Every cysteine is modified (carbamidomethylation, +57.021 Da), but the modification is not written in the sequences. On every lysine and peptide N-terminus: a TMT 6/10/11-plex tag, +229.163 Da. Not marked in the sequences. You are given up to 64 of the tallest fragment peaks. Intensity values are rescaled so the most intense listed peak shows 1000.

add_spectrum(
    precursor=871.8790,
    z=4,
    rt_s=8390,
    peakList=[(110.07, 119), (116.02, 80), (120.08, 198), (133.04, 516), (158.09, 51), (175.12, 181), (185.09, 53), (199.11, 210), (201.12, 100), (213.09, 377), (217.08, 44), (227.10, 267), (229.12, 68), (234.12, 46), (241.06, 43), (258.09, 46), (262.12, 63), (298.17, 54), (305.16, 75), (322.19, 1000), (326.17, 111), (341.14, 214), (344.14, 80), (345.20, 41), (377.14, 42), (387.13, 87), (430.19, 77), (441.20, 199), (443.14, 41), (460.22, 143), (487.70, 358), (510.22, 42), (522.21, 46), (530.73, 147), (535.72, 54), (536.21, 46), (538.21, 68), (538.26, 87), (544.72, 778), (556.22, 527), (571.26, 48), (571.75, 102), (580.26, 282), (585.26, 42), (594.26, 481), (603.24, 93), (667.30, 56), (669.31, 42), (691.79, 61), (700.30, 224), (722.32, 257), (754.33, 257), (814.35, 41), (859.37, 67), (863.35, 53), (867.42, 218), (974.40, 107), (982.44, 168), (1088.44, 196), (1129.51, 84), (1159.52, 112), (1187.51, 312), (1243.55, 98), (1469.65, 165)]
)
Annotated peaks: 110.07 = H immonium | 120.08 = F immonium | 133.04 = C(cam) immonium | 158.09 = y1-NH3 | 175.12 = y1 | 185.09 = internal PD-CO | 199.11 = internal PE-CO | 201.12 = internal IS | 213.09 = internal PD | 217.08 = internal SE | 227.10 = internal PE | 229.12 = internal DI | 234.12 = internal NF-CO | 258.09 = internal CP | 262.12 = internal NF | 305.16 = y2-NH3 | 322.19 = y2 | 326.17 = internal PDI | 341.14 = internal PEN | 344.14 = internal DID | 345.20 = b1 | 377.14 = internal NFD | 387.13 = internal CPE | 430.19 = b5++ | 441.20 = internal PDID | 460.22 = b2 | 487.70 = b6++ | 535.72 = b7-H2O++ | 536.21 = b7-NH3++ | 538.26 = y4 | 544.72 = b7++ | 556.22 = internal PDIDD | 585.26 = b8-H2O++ | 594.26 = b8++ | 603.24 = internal PENFD | 667.30 = y5 | 669.31 = internal PDIDDI | 691.79 = b10-NH3++ | 700.30 = b10++ | 722.32 = b4 | 754.33 = y6 | 814.35 = b12++ | 859.37 = b5 | 863.35 = b13-NH3++ | 867.42 = y7 | 974.40 = b6 | 982.44 = y8 | 1088.44 = b7 | 1129.51 = y9 | 1159.52 = a8 | 1187.51 = b8 | 1243.55 = y10 | 1469.65 = y12
Likeliest peptide: DDFDHDNVPDIDDICPENFDISETDFR
Confidence: very strong, 99%
Not ruled out: none in contention
Monoisotopic mass: 3483.4888 Da | Precursor mass error: -0.5 ppm | Cleavages seen: 19 of 26 | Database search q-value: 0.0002 | Protein match: Thrombospondin-1 (Thbs1, P35441) | Location: 932-958 | Species: Mus musculus | Precursor neutral mass: 3483.487 Da

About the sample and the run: The sample was sourced from Mus musculus. Experimental condition: material: primary lung fibroblasts; tmt channels: control, hypoosmotic, hyperosmotic, low temperature, high temperature (duplicates) mixed in one run. Proteins were digested with trypsin. MS/MS on Q Exactive, fragmentation by HCD.